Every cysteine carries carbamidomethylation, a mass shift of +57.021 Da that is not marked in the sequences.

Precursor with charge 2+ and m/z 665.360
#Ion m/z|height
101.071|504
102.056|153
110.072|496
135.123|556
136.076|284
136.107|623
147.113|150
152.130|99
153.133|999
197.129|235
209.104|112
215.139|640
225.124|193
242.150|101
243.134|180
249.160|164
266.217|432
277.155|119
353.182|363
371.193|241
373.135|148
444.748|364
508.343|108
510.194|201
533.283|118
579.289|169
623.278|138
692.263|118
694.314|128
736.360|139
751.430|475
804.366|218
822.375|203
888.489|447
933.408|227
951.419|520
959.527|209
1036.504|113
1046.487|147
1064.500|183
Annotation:
y1 153.133
y2 266.217
y4 508.343
y7 751.430
y8 888.489
y8++ 444.748
y9 959.527
b2 243.134
b3 371.193
b5 579.289
b8 822.375
b9 951.419
b10 1064.500
y1-H2O 135.123
y1-NH3 136.107
b2-H2O 225.124
b3-H2O 353.182
b8-H2O 804.366
b9-H2O 933.408
b10-H2O 1046.487
a1 102.056
a2 215.139
a10 1036.504
internal AH 209.104
internal LQ 242.150
internal GADE 373.135
imm(Q) 101.071
imm(H) 110.072
Assignment: ELQAHGADELLK[+6.0201] - 0.99
Mods: a heavy SILAC label on K12 | Chemical formula: C51[13C]6H94N16O20 | Calculated monoisotopic mass: 1328.7032 Da | Share of listed intensity explained: 83% | Bond coverage: 8 of 11 | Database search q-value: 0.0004 | Residues whose order the peaks leave open: E1-L2, G6-D8

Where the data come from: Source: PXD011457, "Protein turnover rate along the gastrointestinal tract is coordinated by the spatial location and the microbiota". The sample was taken from Mus musculus. Cleavage enzyme: trypsin. Dissociation method: HCD.